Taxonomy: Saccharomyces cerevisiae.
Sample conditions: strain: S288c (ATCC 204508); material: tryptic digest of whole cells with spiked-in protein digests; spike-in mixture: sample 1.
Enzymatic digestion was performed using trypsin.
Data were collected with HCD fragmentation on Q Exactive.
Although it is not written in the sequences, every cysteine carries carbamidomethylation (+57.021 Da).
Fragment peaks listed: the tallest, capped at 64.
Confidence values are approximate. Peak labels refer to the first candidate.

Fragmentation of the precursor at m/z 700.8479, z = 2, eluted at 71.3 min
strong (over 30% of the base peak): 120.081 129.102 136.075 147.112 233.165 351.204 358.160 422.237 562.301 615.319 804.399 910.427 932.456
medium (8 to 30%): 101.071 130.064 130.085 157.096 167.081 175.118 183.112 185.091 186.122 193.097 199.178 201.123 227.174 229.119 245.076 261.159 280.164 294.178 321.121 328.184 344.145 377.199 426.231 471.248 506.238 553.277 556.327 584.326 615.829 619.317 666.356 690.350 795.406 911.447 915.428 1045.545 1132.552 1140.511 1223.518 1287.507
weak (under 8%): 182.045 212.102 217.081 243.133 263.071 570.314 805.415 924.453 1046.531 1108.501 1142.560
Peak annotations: immonium Q at 101.071; y1 at 175.118; y3 at 377.199; int PSLQ at 426.231; y4 at 506.238; y11^2 at 615.319; y5 at 619.317; y6 at 690.350; y7 at 804.399; y8-NH3 at 915.428; y8 at 932.456; y9 at 1045.545
First choice: GNPSLQNALEMAR, good; or FISENTFPNGFK, speculative
Different peptides fit this precursor.
Molecular formula: C57H97N19O20S
Matched intensity: 25%
Residues whose order the peaks leave open: G1-N2, P3-S4, M11-A12